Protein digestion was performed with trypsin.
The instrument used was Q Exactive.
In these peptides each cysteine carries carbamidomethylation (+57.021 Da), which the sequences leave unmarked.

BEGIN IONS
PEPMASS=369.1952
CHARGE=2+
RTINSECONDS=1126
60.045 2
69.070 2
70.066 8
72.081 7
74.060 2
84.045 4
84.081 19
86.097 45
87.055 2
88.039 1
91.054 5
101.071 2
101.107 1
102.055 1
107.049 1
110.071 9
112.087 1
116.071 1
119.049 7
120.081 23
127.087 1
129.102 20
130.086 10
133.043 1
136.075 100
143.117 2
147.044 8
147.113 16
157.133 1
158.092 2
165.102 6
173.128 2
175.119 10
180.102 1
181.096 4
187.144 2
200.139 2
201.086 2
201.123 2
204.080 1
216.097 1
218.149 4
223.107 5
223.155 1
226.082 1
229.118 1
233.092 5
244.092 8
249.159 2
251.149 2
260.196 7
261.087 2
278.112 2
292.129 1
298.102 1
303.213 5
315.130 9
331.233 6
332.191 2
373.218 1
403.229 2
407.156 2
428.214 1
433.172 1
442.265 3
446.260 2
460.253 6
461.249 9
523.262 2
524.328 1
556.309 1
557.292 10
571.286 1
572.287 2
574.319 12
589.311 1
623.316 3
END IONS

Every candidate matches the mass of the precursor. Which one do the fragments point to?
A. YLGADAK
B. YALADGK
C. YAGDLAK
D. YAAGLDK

Option C, YAGDLAK. Matched b and y ions stand at 3 for A, 2 for B, 7 for C and 2 for D.

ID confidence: strong, 95%
Fragment ions: 136.075 [Imm-Y], 86.097 [Imm-L/I], 129.102 [y1-H2O+], 84.081 [Imm-K-NH3], 147.113 [y1+], 574.319 [y6+], 557.292 [y6-NH3+], 130.086 [y1-NH3+], 244.092 [internal AGD], 331.233 [y3+], 218.149 [y2+], 446.260 [y4+], 201.123 [y2-NH3+], 407.156 [b4+], 200.139 [y2-H2O+], 229.118 [internal DL], 88.039 [Imm-D], 556.309 [y6-H2O+], 292.129 [b3+], 101.107 [Imm-K]